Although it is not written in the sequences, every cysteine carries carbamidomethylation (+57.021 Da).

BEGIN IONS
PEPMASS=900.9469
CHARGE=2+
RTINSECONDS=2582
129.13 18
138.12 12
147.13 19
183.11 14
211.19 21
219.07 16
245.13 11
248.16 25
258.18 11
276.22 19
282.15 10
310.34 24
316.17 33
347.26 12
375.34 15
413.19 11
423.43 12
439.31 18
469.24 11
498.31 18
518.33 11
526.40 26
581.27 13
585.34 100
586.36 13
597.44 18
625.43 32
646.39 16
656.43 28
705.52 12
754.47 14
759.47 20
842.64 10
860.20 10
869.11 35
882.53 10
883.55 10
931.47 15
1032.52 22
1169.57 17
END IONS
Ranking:
1) SMAGSVVHTGDIGAGNVTK (moderate)
2) AM(ox)AGSVVHTGDIGAGNVTK (very weak)
Neutral mass: 1799.879 Da
Annotation, taking the likeliest candidate: 147.13 [y1] | 248.16 [y2] | 347.26 [y3] | 518.33 [y5] | 646.39 [y7] | 759.47 [y8] | 931.47 [y10] | 1032.52 [y11] | 1169.57 [y12] | 585.34 [y12^2+] | 219.07 [b2] | 129.13 [y1-18]

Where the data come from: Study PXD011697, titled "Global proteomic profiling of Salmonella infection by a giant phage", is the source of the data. Sample conditions: organism: Salmonella enterica serovar Typhimurium; material: cells; medium: M9CA medium with glucose. The proteins had been digested by trypsin. Data acquired on Orbitrap Fusion Lumos. Expect fragment mass errors of up to 0.5 m/z.